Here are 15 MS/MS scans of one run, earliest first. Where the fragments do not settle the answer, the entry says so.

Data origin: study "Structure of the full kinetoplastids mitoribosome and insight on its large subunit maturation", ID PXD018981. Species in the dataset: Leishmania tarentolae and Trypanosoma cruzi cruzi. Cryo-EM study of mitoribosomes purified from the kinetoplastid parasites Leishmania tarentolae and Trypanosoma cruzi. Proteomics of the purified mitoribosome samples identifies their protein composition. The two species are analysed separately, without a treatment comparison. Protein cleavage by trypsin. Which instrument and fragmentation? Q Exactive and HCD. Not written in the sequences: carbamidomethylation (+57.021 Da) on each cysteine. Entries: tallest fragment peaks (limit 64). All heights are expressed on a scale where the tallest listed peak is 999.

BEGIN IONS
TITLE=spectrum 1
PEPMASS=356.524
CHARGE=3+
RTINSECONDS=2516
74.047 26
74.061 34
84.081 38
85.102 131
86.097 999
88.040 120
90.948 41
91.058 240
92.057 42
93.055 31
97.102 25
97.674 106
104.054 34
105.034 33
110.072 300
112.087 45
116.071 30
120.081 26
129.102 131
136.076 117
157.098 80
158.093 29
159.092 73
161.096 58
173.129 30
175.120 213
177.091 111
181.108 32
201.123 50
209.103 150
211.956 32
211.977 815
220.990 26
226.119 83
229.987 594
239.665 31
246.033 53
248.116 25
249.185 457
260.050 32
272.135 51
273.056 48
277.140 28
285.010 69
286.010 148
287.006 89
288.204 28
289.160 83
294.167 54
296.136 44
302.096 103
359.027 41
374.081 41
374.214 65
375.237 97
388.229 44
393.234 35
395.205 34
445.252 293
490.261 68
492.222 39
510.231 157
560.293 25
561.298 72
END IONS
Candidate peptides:
1) HASVDIGVNR	almost certain, 99%
Molecular formula: C44H74N16O15 | From protein: tRNA/rRNA methyltransferase SpoU type domain-containing protein (LtaPh_3529100, A0A640KZ34) | Species: Leishmania tarentolae
Peak annotations: 175.120 [y1], 289.160 [y2], 388.229 [y3], 445.252 [y4], 209.103 [b2], 296.136 [b3], 395.205 [b4], 510.231 [b5], 158.093 [y1-NH3], 272.135 [y2-NH3], 492.222 [b5-H2O], 181.108 [a2], 86.097 [imm. L/I], 88.040 [imm. D], 110.072 [imm. H], 112.087 [imm. R-NH3]

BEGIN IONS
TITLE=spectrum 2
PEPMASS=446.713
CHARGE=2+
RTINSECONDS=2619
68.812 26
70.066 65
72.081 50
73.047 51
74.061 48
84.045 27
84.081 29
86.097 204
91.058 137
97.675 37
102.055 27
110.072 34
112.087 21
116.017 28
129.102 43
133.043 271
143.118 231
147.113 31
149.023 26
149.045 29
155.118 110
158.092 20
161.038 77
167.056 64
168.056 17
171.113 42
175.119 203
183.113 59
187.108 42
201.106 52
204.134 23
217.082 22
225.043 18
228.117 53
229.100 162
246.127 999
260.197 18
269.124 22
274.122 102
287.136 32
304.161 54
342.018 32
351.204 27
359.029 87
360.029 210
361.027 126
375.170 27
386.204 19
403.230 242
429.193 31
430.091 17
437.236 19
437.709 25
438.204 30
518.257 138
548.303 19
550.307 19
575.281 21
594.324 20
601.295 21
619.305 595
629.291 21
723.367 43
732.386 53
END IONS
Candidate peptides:
1) CLTDVER	almost certain, 99%
Molecular formula: C35H61N11O14S | From protein: Uncharacterized protein (LtaPh_2117000, A0A640KFB9) | Species: Leishmania tarentolae
Peak annotations: 175.119 [y1], 304.161 [y2], 403.230 [y3], 518.257 [y4], 619.305 [y5], 732.386 [y6], 274.122 [b2], 375.170 [b3], 158.092 [y1-NH3], 287.136 [y2-NH3], 386.204 [y3-NH3], 601.295 [y5-H2O], 133.043 [a1], 246.127 [a2], 437.709 [parent-H2O++], 438.204 [parent-NH3++], 217.082 [int. TD], 72.081 [imm. V], 74.061 [imm. T], 84.045 [imm. E-H2O], 86.097 [imm. L/I], 102.055 [imm. E], 112.087 [imm. R-NH3]

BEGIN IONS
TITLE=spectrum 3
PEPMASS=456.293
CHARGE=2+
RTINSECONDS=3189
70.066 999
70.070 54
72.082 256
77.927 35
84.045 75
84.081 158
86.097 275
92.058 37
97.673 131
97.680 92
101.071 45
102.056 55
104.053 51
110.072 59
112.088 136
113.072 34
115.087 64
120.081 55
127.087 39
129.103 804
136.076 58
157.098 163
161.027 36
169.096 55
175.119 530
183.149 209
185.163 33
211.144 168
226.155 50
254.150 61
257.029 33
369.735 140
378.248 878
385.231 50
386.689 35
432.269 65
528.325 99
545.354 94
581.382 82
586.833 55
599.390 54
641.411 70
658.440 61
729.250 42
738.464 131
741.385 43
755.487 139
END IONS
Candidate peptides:
1) GVPLLTRR	almost certain, 99%
Molecular formula: C40H74N14O10 | From protein: Small ribosomal subunit protein mS41 (LtaPh_3306500, A0A640KQY2) | Species: Leishmania tarentolae
Peak annotations: 175.119 [y1], 432.269 [y3], 545.354 [y4], 658.440 [y5], 755.487 [y6], 378.248 [y6++], 157.098 [b2], 254.150 [b3], 528.325 [y4-NH3], 641.411 [y5-NH3], 738.464 [y6-NH3], 369.735 [y6-NH3++], 129.103 [a2], 226.155 [a3], 183.149 [int. PL-CO], 211.144 [int. PL], 581.382 [int. PLLTR], 70.066 [imm. P], 72.082 [imm. V], 86.097 [imm. L/I], 112.088 [imm. R-NH3]

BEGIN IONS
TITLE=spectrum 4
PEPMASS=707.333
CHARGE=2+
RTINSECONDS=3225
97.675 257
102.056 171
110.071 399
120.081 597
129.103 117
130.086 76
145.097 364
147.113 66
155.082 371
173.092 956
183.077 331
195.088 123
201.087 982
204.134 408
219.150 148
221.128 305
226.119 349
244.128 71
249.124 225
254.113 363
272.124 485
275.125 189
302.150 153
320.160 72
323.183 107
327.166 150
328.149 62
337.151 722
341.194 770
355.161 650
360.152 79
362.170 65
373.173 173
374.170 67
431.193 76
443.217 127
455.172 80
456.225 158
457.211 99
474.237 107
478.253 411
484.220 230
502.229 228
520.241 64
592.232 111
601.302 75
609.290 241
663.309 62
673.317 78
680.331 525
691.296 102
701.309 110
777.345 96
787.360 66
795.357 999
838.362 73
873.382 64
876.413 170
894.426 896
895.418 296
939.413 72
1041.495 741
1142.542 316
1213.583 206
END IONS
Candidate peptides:
1) EAATFVDAMHHGK	almost certain, 99%
Molecular formula: C61H92N18O19S | From protein: Pentacotripeptide-repeat region of PRORP domain-containing protein (LtaPh_2904451, A0A640KL19) | Species: Leishmania tarentolae
Peak annotations: 147.113 [y1], 204.134 [y2], 341.194 [y3], 478.253 [y4], 609.290 [y5], 680.331 [y6], 795.357 [y7], 894.426 [y8], 1041.495 [y9], 1142.542 [y10], 1213.583 [y11], 201.087 [b2], 272.124 [b3], 373.173 [b4], 520.241 [b5], 129.103 [y1-H2O], 130.086 [y1-NH3], 323.183 [y3-H2O], 663.309 [y6-NH3], 777.345 [y7-H2O], 876.413 [y8-H2O], 183.077 [b2-H2O], 254.113 [b3-H2O], 355.161 [b4-H2O], 502.229 [b5-H2O], 601.302 [b6-H2O], 787.360 [b8-H2O], 102.056 [a1], 173.092 [a2], 244.128 [a3], 195.088 [int. HG], 221.128 [int. TF-CO], 249.124 [int. TF], 275.125 [int. HH], 302.150 [int. ATF-H2O], 320.160 [int. ATF], 362.170 [int. FVD], 455.172 [int. DAMH], 110.071 [imm. H], 120.081 [imm. F]

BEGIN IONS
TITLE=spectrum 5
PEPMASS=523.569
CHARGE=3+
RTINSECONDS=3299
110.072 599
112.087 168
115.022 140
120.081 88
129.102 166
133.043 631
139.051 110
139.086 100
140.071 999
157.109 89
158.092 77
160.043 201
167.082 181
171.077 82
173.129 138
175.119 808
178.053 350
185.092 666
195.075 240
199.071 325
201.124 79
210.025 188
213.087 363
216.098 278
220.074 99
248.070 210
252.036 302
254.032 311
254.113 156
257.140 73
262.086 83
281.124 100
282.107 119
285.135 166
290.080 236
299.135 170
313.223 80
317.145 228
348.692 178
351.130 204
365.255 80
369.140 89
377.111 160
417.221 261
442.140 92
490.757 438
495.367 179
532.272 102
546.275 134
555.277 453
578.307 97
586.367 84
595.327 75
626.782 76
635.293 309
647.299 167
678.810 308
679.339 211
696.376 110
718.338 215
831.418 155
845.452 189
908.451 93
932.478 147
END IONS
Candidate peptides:
1) (-17.03)-QTSCEFHTTYRR	almost certain, 99%
Molecular formula: C66H97N21O22S | From protein: Uncharacterized protein (LtaPh_3300100, A0A640KW45) | Species: Leishmania tarentolae
Peak annotations: 175.119 [y1], 595.327 [y4], 696.376 [y5], 348.692 [y5++], 417.221 [y6++], 490.757 [y7++], 555.277 [y8++], 635.293 [y9++], 678.810 [y10++], 213.087 [b2], 157.109 [y1-H2O], 158.092 [y1-NH3], 578.307 [y4-NH3], 546.275 [y8-H2O++], 626.782 [y9-NH3++], 195.075 [b2-H2O], 282.107 [b3-H2O], 442.140 [b4-H2O], 185.092 [a2], 220.074 [int. SC-CO], 248.070 [int. SC], 257.140 [int. FH-CO], 262.086 [int. CE-CO], 285.135 [int. FH], 290.080 [int. CE], 377.111 [int. SCE], 110.072 [imm. H], 112.087 [imm. R-NH3], 120.081 [imm. F], 133.043 [imm. C(cam)]
Apparently also in the isolation window: TNLADVEER/2 at m/z 523.76, with 216.098 [b2], 532.272 [y4], 647.299 [y5], 718.338 [y6], 831.418 [y7]

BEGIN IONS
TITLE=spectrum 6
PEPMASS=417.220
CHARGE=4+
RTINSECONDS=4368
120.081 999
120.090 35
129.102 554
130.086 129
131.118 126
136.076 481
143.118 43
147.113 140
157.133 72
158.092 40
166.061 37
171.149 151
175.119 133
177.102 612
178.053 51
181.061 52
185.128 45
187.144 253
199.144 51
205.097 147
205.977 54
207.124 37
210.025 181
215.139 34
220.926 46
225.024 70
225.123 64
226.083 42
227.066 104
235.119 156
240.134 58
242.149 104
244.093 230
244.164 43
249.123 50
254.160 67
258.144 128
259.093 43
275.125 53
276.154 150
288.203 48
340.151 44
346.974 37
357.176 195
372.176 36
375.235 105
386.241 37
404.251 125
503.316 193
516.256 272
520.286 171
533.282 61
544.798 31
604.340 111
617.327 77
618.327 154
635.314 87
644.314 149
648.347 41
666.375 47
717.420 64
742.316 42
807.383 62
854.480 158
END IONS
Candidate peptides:
1) LQDPRFDQYVKEK	almost certain, 99%
Molecular formula: C75H116N20O23 | From protein: Trichohyalin (LtaPh_2210000, A0A640KG94) | Species: Leishmania tarentolae
Peak annotations: 147.113 [y1], 276.154 [y2], 404.251 [y3], 503.316 [y4], 666.375 [y5], 242.149 [b2], 357.176 [b3], 129.102 [y1-H2O], 130.086 [y1-NH3], 258.144 [y2-H2O], 386.241 [y3-H2O], 225.123 [b2-NH3], 340.151 [b3-NH3], 516.256 [int. DPRF], 644.314 [int. PRFDQ], 120.081 [imm. F], 136.076 [imm. Y]

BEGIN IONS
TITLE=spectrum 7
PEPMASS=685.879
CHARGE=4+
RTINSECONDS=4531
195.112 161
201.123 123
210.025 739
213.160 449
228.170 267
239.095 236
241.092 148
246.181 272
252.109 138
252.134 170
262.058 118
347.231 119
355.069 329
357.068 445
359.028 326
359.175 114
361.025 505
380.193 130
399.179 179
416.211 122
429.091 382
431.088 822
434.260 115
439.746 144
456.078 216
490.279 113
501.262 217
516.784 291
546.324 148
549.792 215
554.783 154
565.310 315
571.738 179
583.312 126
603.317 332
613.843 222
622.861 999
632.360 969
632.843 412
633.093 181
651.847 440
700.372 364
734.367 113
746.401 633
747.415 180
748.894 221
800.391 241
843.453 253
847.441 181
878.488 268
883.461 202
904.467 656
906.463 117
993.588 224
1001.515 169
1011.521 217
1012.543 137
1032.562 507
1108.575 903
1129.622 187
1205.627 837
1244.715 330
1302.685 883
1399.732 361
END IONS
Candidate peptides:
1) LVKGIYRYPPGPPPPPGAHNPTSTVK	almost certain, 99%
Molecular formula: C128H198N34O33 | From protein: Large ribosomal subunit protein uL29m (LtaPh_0402500, A0A640K7U3) | Species: Leishmania tarentolae
Peak annotations: 246.181 [y2], 347.231 [y3], 434.260 [y4], 632.360 [y6], 746.401 [y7], 883.461 [y8], 1011.521 [y10], 1108.575 [y11], 554.783 [y11++], 1205.627 [y12], 603.317 [y12++], 1302.685 [y13], 651.847 [y13++], 1399.732 [y14], 700.372 [y14++], 748.894 [y15++], 583.312 [y18+++], 843.453 [y24+++], 632.843 [y24++++], 213.160 [b2], 993.588 [b8], 1244.715 [b11], 622.861 [b11++], 228.170 [y2-H2O], 195.112 [int. PP], 201.123 [int. TV], 252.109 [int. HN], 252.134 [int. PPG], 490.279 [int. GIYR], 633.093 [y24++++ M+1]

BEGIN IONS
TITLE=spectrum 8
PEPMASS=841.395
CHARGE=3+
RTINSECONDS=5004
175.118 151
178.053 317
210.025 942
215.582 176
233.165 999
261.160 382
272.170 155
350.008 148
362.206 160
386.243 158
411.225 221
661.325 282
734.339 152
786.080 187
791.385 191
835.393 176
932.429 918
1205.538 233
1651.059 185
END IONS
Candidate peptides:
1) LFEATRAPNTSEASDPSSSYYTK	highly likely, 90%
Molecular formula: C109H164N28O41 | From protein: J domain-containing protein (LtaPh_0914700, A0A640KA02) | Species: Leishmania tarentolae
Peak annotations: 411.225 [y3], 661.325 [y5], 835.393 [y7], 932.429 [y8], 1205.538 [y11], 261.160 [b2], 233.165 [a2], 362.206 [a3]

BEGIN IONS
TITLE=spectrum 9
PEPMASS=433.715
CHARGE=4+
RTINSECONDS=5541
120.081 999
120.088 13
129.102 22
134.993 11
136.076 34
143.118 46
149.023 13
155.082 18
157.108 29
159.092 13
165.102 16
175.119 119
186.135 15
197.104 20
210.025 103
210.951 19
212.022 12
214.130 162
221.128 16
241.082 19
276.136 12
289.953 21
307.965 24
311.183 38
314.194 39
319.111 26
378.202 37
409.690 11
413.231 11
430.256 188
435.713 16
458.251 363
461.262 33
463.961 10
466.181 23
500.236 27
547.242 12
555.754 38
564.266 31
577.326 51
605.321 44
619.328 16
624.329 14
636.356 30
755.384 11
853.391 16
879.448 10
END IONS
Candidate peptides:
1) RGPFFQEDNYFRR	almost certain, 99%
Molecular formula: C79H110N24O21 | From protein: Uncharacterized protein (LtaPh_1507700, A0A640KDV4) | Species: Leishmania tarentolae
Peak annotations: 175.119 [y1], 378.202 [y5++], 435.713 [y6++], 500.236 [y7++], 564.266 [y8++], 214.130 [b2], 311.183 [b3], 458.251 [b4], 605.321 [b5], 157.108 [y1-H2O], 314.194 [y2-NH3], 461.262 [y3-NH3], 624.329 [y4-NH3], 853.391 [y6-NH3], 555.754 [y8-NH3++], 197.104 [b2-NH3], 186.135 [a2], 430.256 [a4], 577.326 [a5], 155.082 [int. GP], 276.136 [int. FQ], 120.081 [imm. F], 136.076 [imm. Y]

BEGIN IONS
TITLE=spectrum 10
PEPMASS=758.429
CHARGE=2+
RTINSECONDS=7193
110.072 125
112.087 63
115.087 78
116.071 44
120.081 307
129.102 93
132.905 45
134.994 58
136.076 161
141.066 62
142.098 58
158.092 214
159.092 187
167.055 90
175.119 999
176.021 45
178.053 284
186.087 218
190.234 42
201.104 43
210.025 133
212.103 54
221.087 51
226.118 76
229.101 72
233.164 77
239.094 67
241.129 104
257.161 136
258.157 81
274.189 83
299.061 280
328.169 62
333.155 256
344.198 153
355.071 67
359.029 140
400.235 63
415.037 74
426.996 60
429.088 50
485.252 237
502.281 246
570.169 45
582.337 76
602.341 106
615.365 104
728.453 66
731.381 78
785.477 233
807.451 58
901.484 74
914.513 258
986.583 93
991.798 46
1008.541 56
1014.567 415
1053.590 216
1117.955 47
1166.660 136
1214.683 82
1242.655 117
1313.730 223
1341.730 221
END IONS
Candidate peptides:
1) NAFLREGLLPMVR	almost certain, 99%
Molecular formula: C68H114N20O17S | From protein: Uncharacterized protein (LtaPh_2706400, A0A640KK59) | Species: Leishmania tarentolae
Peak annotations: 175.119 [y1], 274.189 [y2], 502.281 [y4], 615.365 [y5], 728.453 [y6], 785.477 [y7], 914.513 [y8], 186.087 [b2], 333.155 [b3], 602.341 [b5], 731.381 [b6], 901.484 [b8], 1014.567 [b9], 1242.655 [b11], 1341.730 [b12], 257.161 [y2-NH3], 485.252 [y4-NH3], 1053.590 [y9-NH3], 1166.660 [y10-NH3], 1313.730 [y11-NH3], 158.092 [a2], 986.583 [a9], 201.104 [int. PM-CO], 229.101 [int. PM], 328.169 [int. PMV], 112.087 [imm. R-NH3], 120.081 [imm. F]

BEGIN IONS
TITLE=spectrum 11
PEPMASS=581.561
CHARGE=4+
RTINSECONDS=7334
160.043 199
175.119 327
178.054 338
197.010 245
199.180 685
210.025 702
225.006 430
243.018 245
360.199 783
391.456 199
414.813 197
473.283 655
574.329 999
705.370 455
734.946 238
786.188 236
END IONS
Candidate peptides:
1) LLSQALVASHNAAAAEAMTIANR	about even, 60%
2) none of these	about even, 40%
Peak annotations: 175.119 [y1], 360.199 [y3], 473.283 [y4], 574.329 [y5], 705.370 [y6], 199.180 [a2]

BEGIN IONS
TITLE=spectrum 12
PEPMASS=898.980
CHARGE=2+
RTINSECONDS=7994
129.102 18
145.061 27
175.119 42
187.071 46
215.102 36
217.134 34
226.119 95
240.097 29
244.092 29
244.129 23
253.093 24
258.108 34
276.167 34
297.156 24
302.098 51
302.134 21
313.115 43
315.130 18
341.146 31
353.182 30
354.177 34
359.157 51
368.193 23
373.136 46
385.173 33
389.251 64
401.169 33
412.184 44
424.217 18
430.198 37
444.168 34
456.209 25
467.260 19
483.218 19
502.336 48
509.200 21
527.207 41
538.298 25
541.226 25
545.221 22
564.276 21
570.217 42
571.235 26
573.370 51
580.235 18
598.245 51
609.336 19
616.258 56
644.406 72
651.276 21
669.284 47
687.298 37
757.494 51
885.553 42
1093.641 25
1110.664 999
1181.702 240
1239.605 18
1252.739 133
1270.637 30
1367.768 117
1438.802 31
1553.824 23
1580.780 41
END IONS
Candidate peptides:
1) GSVDADAAPQQLAALLTR	almost certain, 99%
Molecular formula: C76H129N23O27 | From protein: Uncharacterized protein (LtaPh_0304900, A0A640KCT2) | Species: Leishmania tarentolae
Peak annotations: 175.119 [y1], 276.167 [y2], 389.251 [y3], 502.336 [y4], 573.370 [y5], 644.406 [y6], 757.494 [y7], 885.553 [y8], 1110.664 [y10], 1181.702 [y11], 1252.739 [y12], 1367.768 [y13], 1438.802 [y14], 1553.824 [y15], 145.061 [b2], 244.129 [b3], 359.157 [b4], 430.198 [b5], 545.221 [b6], 616.258 [b7], 687.298 [b8], 1093.641 [y10-NH3], 226.119 [b3-H2O], 341.146 [b4-H2O], 412.184 [b5-H2O], 527.207 [b6-H2O], 598.245 [b7-H2O], 669.284 [b8-H2O], 187.071 [int. DA], 215.102 [int. VD], 258.108 [int. ADA], 297.156 [int. APQ], 302.098 [int. DAD], 302.134 [int. SVD], 354.177 [int. PQQ], 368.193 [int. AAPQ], 373.136 [int. DADA], 401.169 [int. VDAD], 467.260 [int. PQQL], 538.298 [int. PQQLA], 609.336 [int. PQQLAA]

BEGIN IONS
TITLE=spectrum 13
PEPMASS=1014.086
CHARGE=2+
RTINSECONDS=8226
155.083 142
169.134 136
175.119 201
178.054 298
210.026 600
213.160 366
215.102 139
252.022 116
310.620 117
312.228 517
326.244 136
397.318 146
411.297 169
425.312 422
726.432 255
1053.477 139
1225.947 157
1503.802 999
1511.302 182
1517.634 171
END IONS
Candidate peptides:
1) VLVLVPNSQLASQVSAVFR	highly likely, 90%
Molecular formula: C92H155N25O26 | From protein: ATP-dependent RNA helicase (LtaPh_3625900, A0A640KU94) | Species: Leishmania tarentolae
Peak annotations: 175.119 [y1], 1503.802 [y14], 213.160 [b2], 312.228 [b3], 425.312 [b4], 397.318 [a4], 326.244 [int. LVL]

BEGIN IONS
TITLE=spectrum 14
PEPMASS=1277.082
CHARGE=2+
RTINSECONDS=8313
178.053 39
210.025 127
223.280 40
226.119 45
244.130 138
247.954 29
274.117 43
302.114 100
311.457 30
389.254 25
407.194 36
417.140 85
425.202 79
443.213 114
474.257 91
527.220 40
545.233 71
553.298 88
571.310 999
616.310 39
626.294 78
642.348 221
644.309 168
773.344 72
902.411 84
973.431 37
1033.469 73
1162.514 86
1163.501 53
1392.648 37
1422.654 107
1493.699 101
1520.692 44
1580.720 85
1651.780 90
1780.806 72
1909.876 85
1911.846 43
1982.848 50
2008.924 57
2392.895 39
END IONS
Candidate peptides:
1) DWDKVEEASAFLEMMEAPPTEK	almost certain, 99%
Molecular formula: C112H169N25O39S2 | From protein: Large ribosomal subunit protein bL21m (LtaPh_1407700, A0A640KH80) | Species: Leishmania tarentolae
Peak annotations: 474.257 [y4], 571.310 [y5], 642.348 [y6], 902.411 [y8], 1033.469 [y9], 1162.514 [y10], 1422.654 [y12], 1493.699 [y13], 1580.720 [y14], 1651.780 [y15], 1780.806 [y16], 1909.876 [y17], 2008.924 [y18], 302.114 [b2], 417.140 [b3], 545.233 [b4], 644.309 [b5], 773.344 [b6], 973.431 [b8], 1520.692 [b13], 1911.846 [b16], 1982.848 [b17], 553.298 [y5-H2O], 527.220 [b4-H2O], 626.294 [b5-H2O], 274.117 [a2], 616.310 [a5], 244.130 [int. DK], 425.202 [int. PPTE]

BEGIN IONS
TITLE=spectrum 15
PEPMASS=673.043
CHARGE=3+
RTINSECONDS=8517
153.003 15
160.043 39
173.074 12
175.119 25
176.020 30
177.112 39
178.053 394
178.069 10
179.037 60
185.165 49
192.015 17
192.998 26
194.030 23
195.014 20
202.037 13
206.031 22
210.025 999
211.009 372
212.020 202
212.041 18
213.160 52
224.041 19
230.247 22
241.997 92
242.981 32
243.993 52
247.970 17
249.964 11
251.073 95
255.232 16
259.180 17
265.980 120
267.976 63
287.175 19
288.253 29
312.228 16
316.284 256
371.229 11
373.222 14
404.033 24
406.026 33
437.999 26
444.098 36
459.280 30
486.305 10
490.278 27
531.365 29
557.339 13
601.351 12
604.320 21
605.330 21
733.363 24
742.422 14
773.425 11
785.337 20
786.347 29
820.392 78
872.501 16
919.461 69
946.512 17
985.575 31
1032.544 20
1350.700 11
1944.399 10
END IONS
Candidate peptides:
1) VLVFGELNLLVSENPFAR	highly likely, 90%
Molecular formula: C94H149N23O26 | From protein: Mitochondrial RNA binding complex 1 subunit (LtaPh_3327400, A0A640KWS6) | Species: Leishmania tarentolae
Peak annotations: 175.119 [y1], 490.278 [y4], 604.320 [y5], 733.363 [y6], 820.392 [y7], 919.461 [y8], 1032.544 [y9], 213.160 [b2], 312.228 [b3], 985.575 [b9], 185.165 [a2]